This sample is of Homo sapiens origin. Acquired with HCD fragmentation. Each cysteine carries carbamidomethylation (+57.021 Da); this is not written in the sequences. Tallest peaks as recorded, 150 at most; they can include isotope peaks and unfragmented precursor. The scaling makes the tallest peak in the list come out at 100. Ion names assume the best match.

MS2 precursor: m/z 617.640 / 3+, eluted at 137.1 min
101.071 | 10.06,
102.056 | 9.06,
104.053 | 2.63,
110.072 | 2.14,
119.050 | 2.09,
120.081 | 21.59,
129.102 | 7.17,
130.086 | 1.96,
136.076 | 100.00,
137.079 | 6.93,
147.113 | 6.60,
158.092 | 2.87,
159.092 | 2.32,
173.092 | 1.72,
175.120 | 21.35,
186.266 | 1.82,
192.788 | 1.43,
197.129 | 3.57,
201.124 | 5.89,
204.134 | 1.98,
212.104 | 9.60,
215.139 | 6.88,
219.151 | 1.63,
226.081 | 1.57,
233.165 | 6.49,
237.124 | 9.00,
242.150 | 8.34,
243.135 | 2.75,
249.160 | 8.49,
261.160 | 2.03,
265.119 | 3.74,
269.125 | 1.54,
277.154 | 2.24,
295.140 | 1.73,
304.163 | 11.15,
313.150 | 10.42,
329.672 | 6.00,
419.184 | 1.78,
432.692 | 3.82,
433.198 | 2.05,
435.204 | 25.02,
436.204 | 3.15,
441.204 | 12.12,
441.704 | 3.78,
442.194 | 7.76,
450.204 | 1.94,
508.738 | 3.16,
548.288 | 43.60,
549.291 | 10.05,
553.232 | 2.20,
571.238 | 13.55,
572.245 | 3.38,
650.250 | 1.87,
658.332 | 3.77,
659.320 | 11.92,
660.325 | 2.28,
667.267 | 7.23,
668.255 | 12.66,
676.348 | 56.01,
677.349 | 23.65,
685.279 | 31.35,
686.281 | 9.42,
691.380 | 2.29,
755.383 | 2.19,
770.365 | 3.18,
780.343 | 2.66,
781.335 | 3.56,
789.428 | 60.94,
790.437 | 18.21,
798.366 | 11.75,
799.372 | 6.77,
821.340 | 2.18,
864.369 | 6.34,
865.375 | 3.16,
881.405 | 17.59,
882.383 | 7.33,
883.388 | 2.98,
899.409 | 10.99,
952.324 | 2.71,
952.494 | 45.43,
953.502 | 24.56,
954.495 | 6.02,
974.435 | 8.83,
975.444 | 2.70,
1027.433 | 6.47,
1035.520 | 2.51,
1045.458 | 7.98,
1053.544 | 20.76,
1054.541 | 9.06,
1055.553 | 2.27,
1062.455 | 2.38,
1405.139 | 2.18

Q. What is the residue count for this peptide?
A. Peptide length = 15 residues.

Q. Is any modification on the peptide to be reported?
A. No modification to report.

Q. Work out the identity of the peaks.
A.
imm Y	136.076
y6	789.428
y5	676.348
y7	952.494
y4	548.288
b6	685.279
y3	435.204
y7 isotope	953.502
y5 isotope	677.349
y1	175.120
y8	1053.544
y6 isotope	790.437
b8-H2O	881.405
b5	571.238
b6-NH3	668.255
y5-NH3	659.320
b7	798.366
y2	304.163
b8	899.409
b3	313.150
imm Q	101.071
y4 isotope	549.291
b2	212.104
b6 isotope	686.281
imm E	102.056
y8 isotope	1054.541
int TY-CO	237.124
int YL-CO	249.160
int LQ	242.150
b9-NH3	1045.458
b4	442.194
b8-NH3	882.383
b6-H2O	667.267
imm Y isotope	137.079
int LT	215.139
b7 isotope	799.372
y5-H2O++	329.672
y5-H2O	658.332
int TY	265.119
int LT-H2O	197.129
b7-NH3	781.335
b5 isotope	572.245
a7	770.365
y3 isotope	436.204
b8-NH3 isotope	883.388
y1-NH3	158.092
imm M	104.053
y5-NH3 isotope	660.325
int YL	277.154
b5-H2O	553.232
b3-H2O	295.140

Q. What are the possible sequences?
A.
1. PNTEENLTYLQLMER (confidence 99%)

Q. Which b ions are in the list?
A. b2, b3, b4, b5, b6, b7 and b8.

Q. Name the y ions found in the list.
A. y1, y2, y3, y4, y5, y6, y7 and y8.

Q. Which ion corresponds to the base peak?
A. The peak at m/z 136.076 is the ion imm Y, which here means the immonium ion of tyrosine.

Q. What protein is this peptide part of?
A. Plectin (PLEC, Q15149), residues 4230 to 4244.